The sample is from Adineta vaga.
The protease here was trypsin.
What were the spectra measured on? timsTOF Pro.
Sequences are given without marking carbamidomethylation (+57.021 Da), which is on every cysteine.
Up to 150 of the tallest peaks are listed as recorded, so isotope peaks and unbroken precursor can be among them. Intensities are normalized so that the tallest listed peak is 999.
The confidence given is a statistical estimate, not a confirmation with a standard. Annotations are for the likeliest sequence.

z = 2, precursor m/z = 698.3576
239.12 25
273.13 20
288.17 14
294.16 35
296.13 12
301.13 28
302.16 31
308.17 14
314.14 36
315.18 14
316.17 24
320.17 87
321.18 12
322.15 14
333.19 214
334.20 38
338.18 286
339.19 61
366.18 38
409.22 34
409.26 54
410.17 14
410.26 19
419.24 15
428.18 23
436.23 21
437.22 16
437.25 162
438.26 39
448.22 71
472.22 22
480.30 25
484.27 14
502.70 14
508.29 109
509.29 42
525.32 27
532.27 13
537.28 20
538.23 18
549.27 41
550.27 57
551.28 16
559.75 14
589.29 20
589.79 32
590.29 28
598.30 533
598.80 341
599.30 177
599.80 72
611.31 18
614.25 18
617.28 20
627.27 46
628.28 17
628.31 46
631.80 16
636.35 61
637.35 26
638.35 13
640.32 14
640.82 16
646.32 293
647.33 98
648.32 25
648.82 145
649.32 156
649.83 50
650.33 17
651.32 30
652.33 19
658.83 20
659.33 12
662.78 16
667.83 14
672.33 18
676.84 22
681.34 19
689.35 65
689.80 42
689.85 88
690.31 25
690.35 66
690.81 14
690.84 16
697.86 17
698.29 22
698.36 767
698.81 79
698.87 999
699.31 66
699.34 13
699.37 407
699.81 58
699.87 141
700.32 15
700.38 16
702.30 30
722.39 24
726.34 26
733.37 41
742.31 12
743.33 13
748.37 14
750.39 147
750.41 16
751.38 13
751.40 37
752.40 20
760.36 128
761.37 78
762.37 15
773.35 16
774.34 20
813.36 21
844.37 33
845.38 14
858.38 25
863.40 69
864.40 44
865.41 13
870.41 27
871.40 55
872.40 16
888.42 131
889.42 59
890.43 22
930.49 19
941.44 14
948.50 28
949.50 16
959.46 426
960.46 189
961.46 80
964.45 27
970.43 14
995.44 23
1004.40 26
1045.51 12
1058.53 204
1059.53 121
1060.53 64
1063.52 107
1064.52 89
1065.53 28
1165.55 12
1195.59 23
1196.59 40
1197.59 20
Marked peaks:
y2	333.19
y3	448.22
y4	549.27
y5	646.32
y6	760.36
y7	888.42
y8	959.46
y9	1058.53
y10	1195.59
y10²⁺	598.30
y11²⁺	648.82
b3	338.18
b4	437.25
b5	508.29
b6	636.35
b7	750.39
b9	948.50
b10	1063.52
b10²⁺	532.27
y2-H2O	315.18
y2-NH3	316.17
y5-H2O	628.31
y6-NH3	743.33
y7-H2O	870.41
y7-NH3	871.40
y8-H2O	941.44
y10-H2O²⁺	589.29
y10-NH3²⁺	589.79
b3-H2O	320.17
b4-H2O	419.24
b7-NH3	733.37
b9-H2O	930.49
b10-H2O	1045.51
a4	409.26
a5	480.30
a7	722.39
prec-H2O²⁺	689.35
prec-NH3²⁺	689.85
prec²⁺	698.36
int. TH	239.12
int. PTD-H2O	296.13
int. HVA	308.17
int. PTD	314.14
int. THVA	409.22
int. HVAQ	436.23
b3-H2O isotope	321.18
y2 isotope	334.20
b3 isotope	339.19
a4 isotope	410.26
b4 isotope	438.26
b5 isotope	509.29
y10-NH3²⁺ isotope	590.29
y10²⁺ isotope	598.80
y10²⁺ 2nd isotope	599.30
y10²⁺ 3rd isotope	599.80
b6 isotope	637.35
b6 2nd isotope	638.35
y5 isotope	647.33
y11²⁺ isotope	649.32
y11²⁺ 2nd isotope	649.83
y11²⁺ 3rd isotope	650.33
prec-NH3²⁺ isotope	690.35
prec-NH3²⁺ 2nd isotope	690.84
b7 isotope	751.40
b7 2nd isotope	752.40
y6 isotope	761.37
y6 2nd isotope	762.37
y7-NH3 isotope	872.40
y7 isotope	889.42
y7 2nd isotope	890.43
b9 isotope	949.50
y8 isotope	960.46
y8 2nd isotope	961.46
y9 isotope	1059.53
y9 2nd isotope	1060.53
b10 isotope	1064.52
b10 2nd isotope	1065.53
Leading candidate: VTHVAQNPTDWK (99%)
Monoisotopic mass: 1394.6943 Da; Mass error: +4.6 ppm; Backbone bonds with an ion: 10 of 11; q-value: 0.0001; Precursor neutral mass: 1394.701 Da